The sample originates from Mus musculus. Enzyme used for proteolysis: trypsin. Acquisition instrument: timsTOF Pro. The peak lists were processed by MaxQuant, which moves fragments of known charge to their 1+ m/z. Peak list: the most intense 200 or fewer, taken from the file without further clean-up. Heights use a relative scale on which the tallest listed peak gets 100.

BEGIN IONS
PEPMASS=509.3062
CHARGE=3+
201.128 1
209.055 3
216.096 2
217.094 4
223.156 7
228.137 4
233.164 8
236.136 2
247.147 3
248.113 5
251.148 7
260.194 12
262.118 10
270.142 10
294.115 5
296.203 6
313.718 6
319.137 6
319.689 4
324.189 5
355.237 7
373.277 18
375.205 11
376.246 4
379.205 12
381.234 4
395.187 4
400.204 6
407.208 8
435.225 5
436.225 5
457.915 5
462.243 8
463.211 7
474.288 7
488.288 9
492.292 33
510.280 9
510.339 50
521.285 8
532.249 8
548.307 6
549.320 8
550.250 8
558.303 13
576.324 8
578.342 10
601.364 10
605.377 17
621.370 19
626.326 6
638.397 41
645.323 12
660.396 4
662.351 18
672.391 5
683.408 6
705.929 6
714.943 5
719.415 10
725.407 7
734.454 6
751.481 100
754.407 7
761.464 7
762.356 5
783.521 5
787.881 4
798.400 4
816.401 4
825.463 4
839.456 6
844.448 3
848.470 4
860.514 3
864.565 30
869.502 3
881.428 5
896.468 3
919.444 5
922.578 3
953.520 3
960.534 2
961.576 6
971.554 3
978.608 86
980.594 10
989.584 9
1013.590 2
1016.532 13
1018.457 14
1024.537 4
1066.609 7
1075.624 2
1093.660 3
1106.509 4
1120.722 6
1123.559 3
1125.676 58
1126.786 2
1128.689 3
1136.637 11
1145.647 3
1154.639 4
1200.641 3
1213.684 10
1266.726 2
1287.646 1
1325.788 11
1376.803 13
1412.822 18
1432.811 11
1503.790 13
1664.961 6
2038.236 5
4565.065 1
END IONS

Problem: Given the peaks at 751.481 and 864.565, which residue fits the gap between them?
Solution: The step is 113.084; leucine or isoleucine (L/I) has residue mass 113.084 and matches it.

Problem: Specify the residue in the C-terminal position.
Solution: K, that is, lysine.

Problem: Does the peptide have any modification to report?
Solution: No, none to report.

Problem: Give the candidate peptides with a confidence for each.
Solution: ISSLFNILQHILK
Estimated probability: 99%
Lower-ranked matches: none

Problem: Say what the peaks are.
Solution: 223.16 int(HI-CO); 251.15 int(HI); 260.19 y2; 262.12 int(FN); 270.14 b3-H2O; 373.28 y3; 375.21 int(LFN); 376.25 y6++; 435.23 int(SSLF); 488.29 int(LFNI); 492.29 int(ILQH); 548.31 b5; 621.37 y5-NH3; 638.40 y5; 645.32 b6-NH3; 662.35 b6; 734.45 y6-NH3; 751.48 y6; 864.57 y7; 961.58 y8-NH3; 978.61 y8; 1125.68 y9; 1266.73 b11; 1325.79 y11; 1412.82 y12

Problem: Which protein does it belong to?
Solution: Little elongation complex subunit 2 (Ice2, Q3UZ18), residues 844 to 856.

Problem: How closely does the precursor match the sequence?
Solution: The expected m/z is 509.3082, making the error -3.9 ppm.

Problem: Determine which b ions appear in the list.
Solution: b5, b6 and b11.